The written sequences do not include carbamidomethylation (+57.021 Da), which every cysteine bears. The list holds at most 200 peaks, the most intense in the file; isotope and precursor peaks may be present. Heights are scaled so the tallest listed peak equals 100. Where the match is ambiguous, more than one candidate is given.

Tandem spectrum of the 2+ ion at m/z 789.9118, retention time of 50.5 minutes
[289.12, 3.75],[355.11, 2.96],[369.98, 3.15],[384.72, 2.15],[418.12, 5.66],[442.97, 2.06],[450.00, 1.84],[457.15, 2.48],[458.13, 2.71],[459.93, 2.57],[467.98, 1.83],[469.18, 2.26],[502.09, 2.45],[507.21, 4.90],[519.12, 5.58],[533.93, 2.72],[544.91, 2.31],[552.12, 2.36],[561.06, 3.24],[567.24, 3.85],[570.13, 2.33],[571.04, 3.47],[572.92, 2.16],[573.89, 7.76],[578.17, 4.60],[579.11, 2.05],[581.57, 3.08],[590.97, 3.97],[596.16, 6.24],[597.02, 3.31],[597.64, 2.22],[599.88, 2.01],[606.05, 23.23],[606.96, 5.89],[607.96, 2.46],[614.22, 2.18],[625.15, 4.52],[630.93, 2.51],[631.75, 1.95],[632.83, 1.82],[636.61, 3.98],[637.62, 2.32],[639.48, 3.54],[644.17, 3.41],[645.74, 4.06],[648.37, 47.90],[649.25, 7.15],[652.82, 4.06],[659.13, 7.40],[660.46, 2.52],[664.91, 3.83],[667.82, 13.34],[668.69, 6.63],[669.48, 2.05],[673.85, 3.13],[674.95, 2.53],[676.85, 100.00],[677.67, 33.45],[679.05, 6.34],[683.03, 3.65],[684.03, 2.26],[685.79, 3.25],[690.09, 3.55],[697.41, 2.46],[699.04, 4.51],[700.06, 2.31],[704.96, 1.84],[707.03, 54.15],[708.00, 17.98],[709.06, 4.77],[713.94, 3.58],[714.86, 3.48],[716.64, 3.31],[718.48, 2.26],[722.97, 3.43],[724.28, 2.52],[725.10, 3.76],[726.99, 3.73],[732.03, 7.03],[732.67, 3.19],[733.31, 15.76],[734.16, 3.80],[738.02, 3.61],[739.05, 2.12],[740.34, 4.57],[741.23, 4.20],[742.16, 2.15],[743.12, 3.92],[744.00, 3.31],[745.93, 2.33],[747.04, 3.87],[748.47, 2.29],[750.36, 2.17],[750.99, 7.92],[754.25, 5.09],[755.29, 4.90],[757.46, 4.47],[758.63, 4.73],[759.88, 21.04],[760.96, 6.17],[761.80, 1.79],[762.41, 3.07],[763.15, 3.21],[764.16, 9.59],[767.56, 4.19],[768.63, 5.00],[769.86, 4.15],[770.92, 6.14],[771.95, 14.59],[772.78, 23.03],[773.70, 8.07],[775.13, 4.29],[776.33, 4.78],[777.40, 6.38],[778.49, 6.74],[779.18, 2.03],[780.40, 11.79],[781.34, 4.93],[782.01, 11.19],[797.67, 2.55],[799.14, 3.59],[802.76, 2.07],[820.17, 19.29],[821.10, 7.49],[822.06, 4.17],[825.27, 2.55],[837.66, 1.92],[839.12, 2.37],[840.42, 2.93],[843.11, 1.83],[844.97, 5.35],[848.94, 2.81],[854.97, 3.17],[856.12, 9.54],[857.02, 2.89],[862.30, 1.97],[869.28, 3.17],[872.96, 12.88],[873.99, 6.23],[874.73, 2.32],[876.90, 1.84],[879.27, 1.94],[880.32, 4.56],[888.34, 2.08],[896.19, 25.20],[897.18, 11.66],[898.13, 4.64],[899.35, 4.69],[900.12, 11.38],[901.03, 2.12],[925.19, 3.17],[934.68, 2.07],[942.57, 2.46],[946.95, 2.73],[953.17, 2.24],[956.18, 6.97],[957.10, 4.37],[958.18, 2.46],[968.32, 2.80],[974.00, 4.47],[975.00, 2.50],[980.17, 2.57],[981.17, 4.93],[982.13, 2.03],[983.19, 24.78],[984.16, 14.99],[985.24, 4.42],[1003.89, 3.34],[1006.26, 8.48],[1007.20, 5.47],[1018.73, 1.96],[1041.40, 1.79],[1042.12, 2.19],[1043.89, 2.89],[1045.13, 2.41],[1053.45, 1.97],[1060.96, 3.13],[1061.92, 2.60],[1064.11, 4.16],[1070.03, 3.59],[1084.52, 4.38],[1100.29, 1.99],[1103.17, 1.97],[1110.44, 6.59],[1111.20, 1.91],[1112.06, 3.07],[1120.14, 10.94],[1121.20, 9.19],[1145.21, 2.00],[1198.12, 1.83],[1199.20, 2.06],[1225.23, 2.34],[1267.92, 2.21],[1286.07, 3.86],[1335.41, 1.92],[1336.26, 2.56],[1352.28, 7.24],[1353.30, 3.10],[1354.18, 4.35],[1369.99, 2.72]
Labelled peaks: b6-H2O (578.17); b6 (596.16); y12++ (648.37); y13-H2O++ (667.82); y13++ (676.85); y14++ (733.31); b8 (780.40); b8 iso1 (781.34); y8 (896.19); y8 iso1 (897.18); y9 (983.19); y9 iso1 (984.16)
ID: ILGPSQSPYEGGVFK
ID confidence: 0.99
Molecular formula: C73H111N17O22; Precursor mass error: +0.1 ppm; Matched intensity: 24%; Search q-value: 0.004; Measured neutral mass: 1577.809 Da; Peptide ends: one end was not made by the enzyme; Stretches of unproven order: P4-Q6, Y9-K15

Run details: Proteins were digested with trypsin. MS2 fragmentation method: CID. MS2 resolution: low (0.5 m/z tolerance).